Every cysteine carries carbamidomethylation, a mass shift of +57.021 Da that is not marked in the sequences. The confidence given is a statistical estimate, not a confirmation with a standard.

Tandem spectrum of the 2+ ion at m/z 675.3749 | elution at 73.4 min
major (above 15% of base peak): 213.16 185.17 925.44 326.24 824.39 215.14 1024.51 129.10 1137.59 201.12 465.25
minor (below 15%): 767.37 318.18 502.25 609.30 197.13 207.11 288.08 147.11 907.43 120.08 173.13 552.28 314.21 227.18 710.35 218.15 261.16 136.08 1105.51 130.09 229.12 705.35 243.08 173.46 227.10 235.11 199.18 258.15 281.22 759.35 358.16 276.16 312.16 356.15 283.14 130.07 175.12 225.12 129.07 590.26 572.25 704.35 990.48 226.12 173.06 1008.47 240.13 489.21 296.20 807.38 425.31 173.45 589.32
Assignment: VILVTGGTGSFGNK
Confidence: 0.99
Mods: none; Matched intensity: 76%; Cleavages seen: 12 of 13; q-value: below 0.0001; Measured neutral mass: 1348.735 Da
Fragment matches:
  213.16 b2
  185.17 a2
  925.44 y10
  326.24 b3
  824.39 y9
  1024.51 y11
  129.10 y1-H2O
  1137.59 y12
  201.12 internal-VT
  465.25 y4
  767.37 y8
  318.18 y3
  609.30 y6
  207.11 internal-SF-CO
  147.11 y1
  907.43 y10-H2O
  120.08 imm. F
  173.13 internal-VT-CO
  552.28 y5
  314.21 internal-LVT
  227.18 internal-IL
  710.35 y7
  261.16 y2
  130.09 y1-NH3
  235.11 internal-SF
  199.18 internal-IL-CO
  258.15 internal-VTG
  240.13 internal-VTG-H2O
  296.20 internal-LVT-H2O
  425.31 b4

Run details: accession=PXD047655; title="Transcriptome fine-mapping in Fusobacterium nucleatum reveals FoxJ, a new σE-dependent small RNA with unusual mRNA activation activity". The sample material stems from Fusobacterium nucleatum subsp. nucleatum ATCC 23726. Gel band excision with in-gel trypsin digestion, or reduction/alkylation, acetone precipitation, Lys-C/trypsin digestion of total protein; nanoLC-MS/MS on Orbitrap Fusion ETD with EASY-nLC 1000; MaxQuant label-free quantification. Enzymatic digestion was performed using trypsin. How were the spectra acquired? On Orbitrap Fusion, using HCD.